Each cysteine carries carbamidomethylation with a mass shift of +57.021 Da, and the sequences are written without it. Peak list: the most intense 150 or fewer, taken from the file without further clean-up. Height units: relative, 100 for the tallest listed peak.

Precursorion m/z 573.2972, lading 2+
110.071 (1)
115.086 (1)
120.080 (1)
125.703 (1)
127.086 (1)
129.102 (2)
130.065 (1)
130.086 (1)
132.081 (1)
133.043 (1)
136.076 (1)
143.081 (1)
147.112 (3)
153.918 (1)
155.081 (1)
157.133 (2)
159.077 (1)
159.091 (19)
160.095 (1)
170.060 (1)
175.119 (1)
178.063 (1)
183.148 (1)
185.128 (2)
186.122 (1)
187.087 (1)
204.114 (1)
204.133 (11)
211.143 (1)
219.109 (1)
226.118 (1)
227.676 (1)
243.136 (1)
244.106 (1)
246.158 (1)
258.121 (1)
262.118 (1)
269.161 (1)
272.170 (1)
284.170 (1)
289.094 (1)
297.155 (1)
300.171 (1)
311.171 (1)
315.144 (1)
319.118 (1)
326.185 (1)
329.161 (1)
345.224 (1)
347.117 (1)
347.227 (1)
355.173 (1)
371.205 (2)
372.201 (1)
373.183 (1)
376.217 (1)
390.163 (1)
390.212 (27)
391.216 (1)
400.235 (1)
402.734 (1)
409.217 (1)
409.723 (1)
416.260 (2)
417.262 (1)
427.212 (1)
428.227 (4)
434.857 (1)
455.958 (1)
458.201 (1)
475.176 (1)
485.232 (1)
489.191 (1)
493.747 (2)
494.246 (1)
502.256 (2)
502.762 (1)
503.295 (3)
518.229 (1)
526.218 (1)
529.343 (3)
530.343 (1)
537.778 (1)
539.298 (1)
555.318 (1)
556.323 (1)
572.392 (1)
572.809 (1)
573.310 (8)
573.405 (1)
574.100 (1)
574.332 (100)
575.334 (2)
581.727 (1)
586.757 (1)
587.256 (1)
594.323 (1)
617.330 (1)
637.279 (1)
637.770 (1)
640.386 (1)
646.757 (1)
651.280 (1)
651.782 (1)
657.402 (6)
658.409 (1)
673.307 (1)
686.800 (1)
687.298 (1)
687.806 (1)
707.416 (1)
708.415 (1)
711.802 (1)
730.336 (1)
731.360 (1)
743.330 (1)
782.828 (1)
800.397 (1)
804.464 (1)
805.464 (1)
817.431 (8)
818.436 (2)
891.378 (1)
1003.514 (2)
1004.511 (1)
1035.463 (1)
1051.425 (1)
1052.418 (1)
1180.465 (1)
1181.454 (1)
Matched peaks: 175.119 y1 | 246.158 y2 | 345.224 y3 | 416.260 y4 | 529.343 y5 | 657.402 y6 | 817.431 y7 | 409.217 y7^2 | 1003.514 y8 | 502.256 y8^2 | 537.778 y9^2 | 143.081 b2 | 329.161 b3 | 489.191 b4 | 730.336 b6 | 640.386 y6-NH3 | 800.397 y7-NH3 | 493.747 y8-NH3^2 | 115.086 a2 | 475.176 WCQ internal | 133.043 imm. C(cam) | 159.091 imm. W | 160.095 imm. W+i | 417.262 y4+i | 494.246 y8-NH3^2+i | 502.762 y8^2+i | 530.343 y5+i | 658.409 y6+i | 818.436 y7+i | 1004.511 y8+i
Putative IDs:
- AAWCQLAVAR (99%)
Modifications: only the fixed ones
Molecular formula: C50H80N16O13S
Calculated mass: 1144.5811 Da
Precursor mass error: -1.1 ppm
Matched intensity: 22%
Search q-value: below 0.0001
Order not fixed by the main ion series: none

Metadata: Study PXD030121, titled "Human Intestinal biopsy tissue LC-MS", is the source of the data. Material from Homo sapiens was analysed. Recorded for this sample: material: colon biopsy tissue; clinical group: severe ulcerative colitis; treatment: none (no infliximab history). Digestion: trypsin. Mass spectrometer Orbitrap Exploris 480, fragmentation HCD.